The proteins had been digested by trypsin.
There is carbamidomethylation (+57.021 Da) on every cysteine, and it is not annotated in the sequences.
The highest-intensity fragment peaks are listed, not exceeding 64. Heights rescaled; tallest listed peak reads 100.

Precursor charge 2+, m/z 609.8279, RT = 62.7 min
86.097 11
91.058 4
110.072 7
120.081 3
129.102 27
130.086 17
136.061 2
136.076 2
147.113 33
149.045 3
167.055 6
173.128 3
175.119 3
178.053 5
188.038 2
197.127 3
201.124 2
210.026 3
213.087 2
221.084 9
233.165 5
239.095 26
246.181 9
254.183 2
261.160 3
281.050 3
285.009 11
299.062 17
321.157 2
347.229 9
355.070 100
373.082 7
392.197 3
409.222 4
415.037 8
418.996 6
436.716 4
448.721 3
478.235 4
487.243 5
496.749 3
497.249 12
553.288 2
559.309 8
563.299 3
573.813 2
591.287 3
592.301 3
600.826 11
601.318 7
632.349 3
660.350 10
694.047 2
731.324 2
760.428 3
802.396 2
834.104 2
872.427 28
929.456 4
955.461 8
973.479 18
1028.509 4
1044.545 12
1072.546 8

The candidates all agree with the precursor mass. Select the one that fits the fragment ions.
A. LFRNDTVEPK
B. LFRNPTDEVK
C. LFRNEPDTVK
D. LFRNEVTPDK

C, sequence LFRNEPDTVK. Ion matches (b and y): 5 for A, 9 for B, 13 for C and 7 for D.

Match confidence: almost certain, 99%
Annotation:
- y1, 147.113
- y2, 246.181
- y3, 347.229
- y5, 559.309
- y7, 802.396
- y9++, 553.288
- b2, 261.160
- b5, 660.350
- b7, 872.427
- b7++, 436.716
- b8, 973.479
- b8++, 487.243
- b9, 1072.546
- y1-H2O, 129.102
- y1-NH3, 130.086
- b8-H2O, 955.461
- b8-H2O++, 478.235
- a2, 233.165
- a5, 632.349
- a9, 1044.545
- parent-H2O++, 600.826
- parent-NH3++, 601.318
- internal RNEP, 497.249
- imm(L/I), 86.097
- imm(F), 120.081